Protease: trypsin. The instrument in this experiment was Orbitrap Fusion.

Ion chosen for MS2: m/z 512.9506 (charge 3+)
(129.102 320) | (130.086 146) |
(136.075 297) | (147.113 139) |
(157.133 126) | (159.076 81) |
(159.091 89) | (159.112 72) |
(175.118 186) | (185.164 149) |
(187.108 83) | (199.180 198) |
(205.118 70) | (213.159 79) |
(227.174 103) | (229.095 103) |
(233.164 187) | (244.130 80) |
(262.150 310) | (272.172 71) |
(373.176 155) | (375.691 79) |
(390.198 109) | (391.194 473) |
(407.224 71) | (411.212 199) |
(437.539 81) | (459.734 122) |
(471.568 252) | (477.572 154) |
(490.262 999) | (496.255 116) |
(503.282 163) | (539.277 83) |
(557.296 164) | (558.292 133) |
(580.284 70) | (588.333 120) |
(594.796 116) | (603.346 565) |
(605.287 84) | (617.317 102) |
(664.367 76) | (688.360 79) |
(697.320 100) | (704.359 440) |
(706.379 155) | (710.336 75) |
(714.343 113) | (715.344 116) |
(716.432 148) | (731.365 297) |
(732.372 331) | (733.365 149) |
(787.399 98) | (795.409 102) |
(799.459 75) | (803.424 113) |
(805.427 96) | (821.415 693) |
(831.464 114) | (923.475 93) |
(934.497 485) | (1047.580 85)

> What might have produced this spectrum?
LLEHNVDILVESR, high, 99%

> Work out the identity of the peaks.
y(1)	175.118
internal LV-CO	185.164
a(2)	199.180
internal LV	213.159
b(2)	227.174
y(2)	262.150
y(3)	391.194
y(7)-H2O^2	407.224
b(7)^2	411.212
y(4)	490.262
y(5)	603.346
b(6)	706.379
y(6)	716.432
b(7)	821.415
y(7)	831.464
b(8)	934.497
b(9)	1047.580

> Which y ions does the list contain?
y1, y2, y3, y4, y5, y6 and y7.

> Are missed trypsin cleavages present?
It has none.

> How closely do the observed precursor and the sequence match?
Error -0.5 ppm vs. calculated m/z 512.9509.

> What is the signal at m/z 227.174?
The ion at m/z 227.174 is b(2), corresponding to the first 2 residues (LL), charge 1+.